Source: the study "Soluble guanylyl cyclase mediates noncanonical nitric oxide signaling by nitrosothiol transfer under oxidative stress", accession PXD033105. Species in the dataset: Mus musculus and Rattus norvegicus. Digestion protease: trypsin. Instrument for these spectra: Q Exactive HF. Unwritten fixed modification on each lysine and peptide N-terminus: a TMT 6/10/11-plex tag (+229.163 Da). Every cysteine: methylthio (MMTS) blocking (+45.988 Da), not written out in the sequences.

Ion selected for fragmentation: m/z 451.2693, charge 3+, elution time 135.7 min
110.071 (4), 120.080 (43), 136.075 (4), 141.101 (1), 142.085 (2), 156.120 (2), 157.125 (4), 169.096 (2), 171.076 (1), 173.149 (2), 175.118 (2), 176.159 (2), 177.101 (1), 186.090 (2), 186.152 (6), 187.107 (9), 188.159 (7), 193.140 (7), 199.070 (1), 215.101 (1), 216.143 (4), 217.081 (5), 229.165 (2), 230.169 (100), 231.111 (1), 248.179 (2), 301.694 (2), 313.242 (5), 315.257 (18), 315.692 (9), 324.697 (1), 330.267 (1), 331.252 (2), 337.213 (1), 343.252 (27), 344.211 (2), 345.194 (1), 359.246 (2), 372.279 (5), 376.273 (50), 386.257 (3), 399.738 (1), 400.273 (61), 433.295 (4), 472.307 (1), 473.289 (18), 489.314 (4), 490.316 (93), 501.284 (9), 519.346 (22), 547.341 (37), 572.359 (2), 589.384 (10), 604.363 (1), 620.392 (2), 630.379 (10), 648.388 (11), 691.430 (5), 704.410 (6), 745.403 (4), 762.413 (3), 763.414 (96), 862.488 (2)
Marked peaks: 376.273 y1; 490.316 y2; 589.384 y3; 704.410 y4; 343.252 b1; 400.273 b2; 547.341 b3; 648.388 b4; 763.414 b5; 862.488 b6; 359.246 y1-NH3; 472.307 y2-H2O; 473.289 y2-NH3; 572.359 y3-NH3; 630.379 b4-H2O; 745.403 b5-H2O; 315.257 a1; 372.279 a2; 519.346 a3; 620.392 a4; 187.107 int. DV-CO; 199.070 int. TD-H2O; 215.101 int. DV; 217.081 int. TD; 120.080 immonium F; 230.169 whole tag
Possible peptides:
1) LGFTDVNK [almost certain, 99%]
Modified residues: only the fixed ones
Monoisotopic mass: 1350.7913 Da
Precursor error: -3.9 ppm
Bonds covered: 7 of 7
Measured neutral mass: 1350.786 Da